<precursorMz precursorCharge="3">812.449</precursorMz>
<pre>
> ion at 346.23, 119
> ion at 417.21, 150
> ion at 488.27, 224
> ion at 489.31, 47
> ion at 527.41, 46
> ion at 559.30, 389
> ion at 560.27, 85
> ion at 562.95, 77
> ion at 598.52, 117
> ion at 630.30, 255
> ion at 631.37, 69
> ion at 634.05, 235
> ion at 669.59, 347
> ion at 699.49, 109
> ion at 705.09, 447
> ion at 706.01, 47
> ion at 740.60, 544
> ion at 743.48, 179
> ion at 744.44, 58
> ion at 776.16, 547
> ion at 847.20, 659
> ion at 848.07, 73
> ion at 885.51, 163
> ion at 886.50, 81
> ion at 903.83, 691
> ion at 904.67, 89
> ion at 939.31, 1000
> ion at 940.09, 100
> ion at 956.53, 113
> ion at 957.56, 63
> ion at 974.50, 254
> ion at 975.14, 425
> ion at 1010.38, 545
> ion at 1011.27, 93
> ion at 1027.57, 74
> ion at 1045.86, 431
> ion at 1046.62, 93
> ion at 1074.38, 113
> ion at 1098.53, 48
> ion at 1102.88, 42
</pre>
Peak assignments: [(346.23, "y4"), (417.21, "y5"), (488.27, "y6"), (489.31, "y6 13C"), (527.41, "b11++"), (559.30, "y7"), (560.27, "y7 13C"), (562.95, "b12++"), (598.52, "b13++"), (630.30, "y8"), (631.37, "y8 13C"), (634.05, "b14++"), (669.59, "b15++"), (705.09, "b16++"), (740.60, "b17++"), (743.48, "y9"), (744.44, "y9 13C"), (776.16, "b18++"), (847.20, "b20++"), (885.51, "y11"), (886.50, "y11 13C"), (903.83, "b21++"), (939.31, "b22++"), (956.53, "y12"), (957.56, "y12 13C"), (974.50, "b23++"), (1010.38, "b24++"), (1027.57, "y13"), (1045.86, "b25++"), (1074.38, "b26++"), (1098.53, "y14"), (1102.88, "b27++")]
Call: [TMT6plex]-ASAPAAAAAAAAAAAAAAAALAAAAGGGR, 0.90
Formula: C100[13C]4H176N33[15N]O33
Explained intensity: 89%
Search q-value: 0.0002
From protein: PH domain leucine-rich repeat-containing protein phosphatase 1 (PHLPP1, O60346)
Protein positions: 21-49
Protein's organism: Homo sapiens
Neutral mass: 2434.325 Da

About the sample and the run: Sampled organism(s): Homo sapiens. Sample details: fraction: 17. For digestion, trypsin was used. Instrument: Orbitrap Fusion Lumos, CID. MS2 resolution: low (0.5 m/z tolerance).